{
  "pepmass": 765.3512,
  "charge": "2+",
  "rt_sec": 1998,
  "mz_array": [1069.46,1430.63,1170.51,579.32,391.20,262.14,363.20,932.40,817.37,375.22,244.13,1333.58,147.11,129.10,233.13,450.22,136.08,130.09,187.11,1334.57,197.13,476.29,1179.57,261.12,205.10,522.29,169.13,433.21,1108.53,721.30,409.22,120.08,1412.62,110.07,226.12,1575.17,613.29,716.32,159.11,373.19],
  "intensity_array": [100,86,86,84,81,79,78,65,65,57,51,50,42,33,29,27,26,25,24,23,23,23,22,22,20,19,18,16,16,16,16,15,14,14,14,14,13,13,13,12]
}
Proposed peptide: VPYTHDGFYSTDK
Estimated confidence: confident
Elemental formula: C70H96N16O23
Calculated mass: 1528.6834 Da
Mass error: +2.9 ppm
Matched intensity: 62%
Protein: Class B acid phosphatase (aphA, A0A0B7GUH3)
Order taken from the database: G7-F8, S10-T11
Fragment annotation: 110.07 imm. H, 120.08 imm. F, 129.10 y1-H2O, 130.09 y1-NH3, 136.08 imm. Y, 147.11 y1, 169.13 a2, 197.13 b2, 205.10 GF internal, 233.13 PY-CO internal, 244.13 y2-H2O, 261.12 PY internal, 262.14 y2, 450.22 y4, 613.29 y5, 817.37 y7, 932.40 y8, 1069.46 y9, 1170.51 y10, 1333.58 y11, 1412.62 y12-H2O, 1430.63 y12

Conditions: Sample details: organism: Treponema phagedenis; material: cell pellet. The peptides result from digestion with trypsin. Note that the instrument was Q Exactive.